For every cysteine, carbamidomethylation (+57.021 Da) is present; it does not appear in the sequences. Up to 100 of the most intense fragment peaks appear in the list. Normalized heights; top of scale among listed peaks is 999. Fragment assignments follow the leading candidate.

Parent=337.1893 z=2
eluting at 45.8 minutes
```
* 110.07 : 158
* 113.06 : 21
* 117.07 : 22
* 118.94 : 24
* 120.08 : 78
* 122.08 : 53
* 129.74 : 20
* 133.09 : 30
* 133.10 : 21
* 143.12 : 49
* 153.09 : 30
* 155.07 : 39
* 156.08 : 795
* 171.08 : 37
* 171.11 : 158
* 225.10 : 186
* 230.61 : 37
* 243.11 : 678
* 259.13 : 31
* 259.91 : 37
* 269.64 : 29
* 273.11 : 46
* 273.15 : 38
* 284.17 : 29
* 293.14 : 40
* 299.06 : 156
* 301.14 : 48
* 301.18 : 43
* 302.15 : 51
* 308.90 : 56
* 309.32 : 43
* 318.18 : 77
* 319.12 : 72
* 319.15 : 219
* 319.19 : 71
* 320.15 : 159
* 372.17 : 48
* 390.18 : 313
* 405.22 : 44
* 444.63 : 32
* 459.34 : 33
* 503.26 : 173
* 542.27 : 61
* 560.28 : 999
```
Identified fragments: 156.08 is y1 | 243.11 is y2 | 390.18 is y3 | 503.26 is y4 | 560.28 is y5 | 171.11 is b2 | 225.10 is y2-H2O | 372.17 is y3-H2O | 542.27 is y5-H2O | 143.12 is a2 | 318.18 is int GLF | 405.22 is int GLFS | 110.07 is Imm-H | 120.08 is Imm-F
Candidate: IGLFSH, 95%
Chemical formula: C32H48N8O8; Explained intensity: 71%; Bond coverage: 5 of 5; Order not fixed by the main ion series: none

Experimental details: The sample is from Homo sapiens. Fragmented using HCD.